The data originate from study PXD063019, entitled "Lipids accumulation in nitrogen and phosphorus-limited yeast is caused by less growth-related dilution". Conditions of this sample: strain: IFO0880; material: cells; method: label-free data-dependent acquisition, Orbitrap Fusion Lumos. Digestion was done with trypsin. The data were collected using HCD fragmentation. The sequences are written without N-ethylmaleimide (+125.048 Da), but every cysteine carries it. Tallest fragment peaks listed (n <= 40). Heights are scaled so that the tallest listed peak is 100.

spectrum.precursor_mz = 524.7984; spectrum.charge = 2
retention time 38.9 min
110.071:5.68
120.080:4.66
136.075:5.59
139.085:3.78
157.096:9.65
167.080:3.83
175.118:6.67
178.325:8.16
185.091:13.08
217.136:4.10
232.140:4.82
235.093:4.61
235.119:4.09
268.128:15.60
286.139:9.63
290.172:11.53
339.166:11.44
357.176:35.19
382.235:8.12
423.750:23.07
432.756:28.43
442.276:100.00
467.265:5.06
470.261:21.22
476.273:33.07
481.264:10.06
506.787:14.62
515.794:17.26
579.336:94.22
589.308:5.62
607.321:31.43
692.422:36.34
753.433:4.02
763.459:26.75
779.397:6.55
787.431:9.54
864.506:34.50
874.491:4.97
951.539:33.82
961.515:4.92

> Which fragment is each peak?
175.12 [y1], 232.14 [y2], 442.28 [y4], 579.34 [y5], 290.17 [y5(2+)], 692.42 [y6], 763.46 [y7], 382.24 [y7(2+)], 864.51 [y8], 432.76 [y8(2+)], 951.54 [y9], 476.27 [y9(2+)], 185.09 [b2], 286.14 [b3], 357.18 [b4], 470.26 [b5], 607.32 [b6], 423.75 [y8-H2O(2+)], 467.27 [y9-H2O(2+)], 167.08 [b2-H2O], 268.13 [b3-H2O], 339.17 [b4-H2O], 589.31 [b6-H2O], 157.10 [a2], 515.79 [p-H2O(2+)], 235.12 [internal HP], 110.07 [imm. H]

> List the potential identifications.
PSTAIHPIGR, confident, 99%

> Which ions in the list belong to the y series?
y1, y2, y4, y5, y6, y7, y8 and y9.

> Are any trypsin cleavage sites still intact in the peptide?
No, none.